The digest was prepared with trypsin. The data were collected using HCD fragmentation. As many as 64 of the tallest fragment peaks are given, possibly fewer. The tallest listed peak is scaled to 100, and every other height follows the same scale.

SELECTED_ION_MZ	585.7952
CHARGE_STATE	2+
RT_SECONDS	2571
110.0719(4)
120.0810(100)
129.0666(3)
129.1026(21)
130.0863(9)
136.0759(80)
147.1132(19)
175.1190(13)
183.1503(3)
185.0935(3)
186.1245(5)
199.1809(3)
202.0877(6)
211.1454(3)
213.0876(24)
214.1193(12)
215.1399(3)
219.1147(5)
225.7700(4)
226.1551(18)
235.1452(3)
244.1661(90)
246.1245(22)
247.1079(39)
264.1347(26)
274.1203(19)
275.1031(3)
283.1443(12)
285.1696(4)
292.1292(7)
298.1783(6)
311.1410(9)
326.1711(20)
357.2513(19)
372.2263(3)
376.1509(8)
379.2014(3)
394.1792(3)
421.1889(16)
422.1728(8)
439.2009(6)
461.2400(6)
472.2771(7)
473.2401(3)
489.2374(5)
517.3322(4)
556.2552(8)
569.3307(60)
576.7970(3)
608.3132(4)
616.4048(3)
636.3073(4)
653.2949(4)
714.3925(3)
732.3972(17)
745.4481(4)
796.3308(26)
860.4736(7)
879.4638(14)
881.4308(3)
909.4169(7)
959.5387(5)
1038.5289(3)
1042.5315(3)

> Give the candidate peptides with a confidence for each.
QYFYPDLPK (prob. 99%)

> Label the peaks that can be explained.
F immonium	120.0810
y2	244.1661
Y immonium	136.0759
y5	569.3307
b6-H2O	796.3308
a2	264.1347
int. PD	213.0876
y1-H2O	129.1026
int. PDL	326.1711
b2-H2O	274.1203
y3	357.2513
y1	147.1132
y2-H2O	226.1551
y6	732.3972
b3-H2O	421.1889
y7	879.4638
int. YF-CO	283.1443
int. YF	311.1410
y1-NH3	130.0863
int. YPD	376.1509
b3-NH3	422.1728
b2	292.1292
b7-H2O	909.4169
y4	472.2771
b3	439.2009
int. YPDL	489.2374
y5²⁺	285.1696
int. LP-CO	183.1503
int. LP	211.1454
precursor-H2O²⁺	576.7970
b2-NH3	275.1031
int. PD-CO	185.0935
y6-H2O	714.3925
y8	1042.5315

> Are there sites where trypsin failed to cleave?
It has none.

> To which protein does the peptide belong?
Glutamyl-tRNA(Gln) amidotransferase subunit B, chloroplastic/mitochondrial (LOC123143669, A0A3B6QDQ4), residues 144 to 152 (shared; other genes: 3).

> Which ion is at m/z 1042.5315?
The peak at m/z 1042.5315 belongs to y8, i.e. the last 8 residues (YFYPDLPK), charge 1+.